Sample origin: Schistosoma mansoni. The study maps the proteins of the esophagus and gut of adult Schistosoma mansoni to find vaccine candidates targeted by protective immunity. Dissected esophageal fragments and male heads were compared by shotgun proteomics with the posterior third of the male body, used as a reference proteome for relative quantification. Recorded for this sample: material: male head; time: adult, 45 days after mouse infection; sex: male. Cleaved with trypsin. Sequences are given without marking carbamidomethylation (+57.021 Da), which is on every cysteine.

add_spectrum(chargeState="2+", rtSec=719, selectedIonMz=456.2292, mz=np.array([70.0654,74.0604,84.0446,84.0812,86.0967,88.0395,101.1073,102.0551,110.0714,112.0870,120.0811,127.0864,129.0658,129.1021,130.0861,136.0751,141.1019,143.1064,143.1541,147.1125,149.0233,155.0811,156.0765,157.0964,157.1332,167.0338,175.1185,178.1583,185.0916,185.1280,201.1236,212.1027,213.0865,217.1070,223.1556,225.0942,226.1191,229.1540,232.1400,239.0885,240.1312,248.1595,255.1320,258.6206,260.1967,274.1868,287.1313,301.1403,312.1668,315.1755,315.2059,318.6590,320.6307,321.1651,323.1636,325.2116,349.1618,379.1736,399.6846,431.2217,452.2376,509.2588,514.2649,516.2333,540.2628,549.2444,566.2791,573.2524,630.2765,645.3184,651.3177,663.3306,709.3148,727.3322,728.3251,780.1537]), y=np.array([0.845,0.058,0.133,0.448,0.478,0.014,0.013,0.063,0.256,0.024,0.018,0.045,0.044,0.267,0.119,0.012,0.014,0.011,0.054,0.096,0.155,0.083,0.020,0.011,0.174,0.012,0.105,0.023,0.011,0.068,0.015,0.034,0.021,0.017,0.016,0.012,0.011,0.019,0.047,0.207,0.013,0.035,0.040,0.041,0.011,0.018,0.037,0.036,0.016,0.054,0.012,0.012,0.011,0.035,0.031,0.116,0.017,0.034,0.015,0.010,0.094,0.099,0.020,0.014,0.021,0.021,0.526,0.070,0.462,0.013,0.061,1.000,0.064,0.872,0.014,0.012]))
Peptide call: LAPGGHM(ox)GR
P(correct): 99%
Not ruled out: none
Modifications: oxidation on M7 | Monoisotopic mass: 910.4443 Da | Mass error: -0.5 ppm | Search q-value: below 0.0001 | Precursor neutral mass: 910.444 Da | Order not fixed by the main ion series: none
Peak identities: 70.07 immonium P; 86.10 immonium L/I; 110.07 immonium H; 112.09 immonium R-NH3; 127.09 int PG-CO; 155.08 int PG; 157.13 a2; 175.12 y1; 185.13 b2; 212.10 int PGG; 226.12 int APG; 232.14 y2; 255.13 y5-CH4SO^2; 258.62 y4^2; 287.13 y5^2; 315.18 y3-CH4SO; 349.16 int PGGH; 379.17 y3; 399.68 y8^2; 452.24 y4-CH4SO; 509.26 y5-CH4SO; 516.23 y4; 566.28 y6-CH4SO; 573.25 y5; 630.28 y6; 663.33 y7-CH4SO; 727.33 y7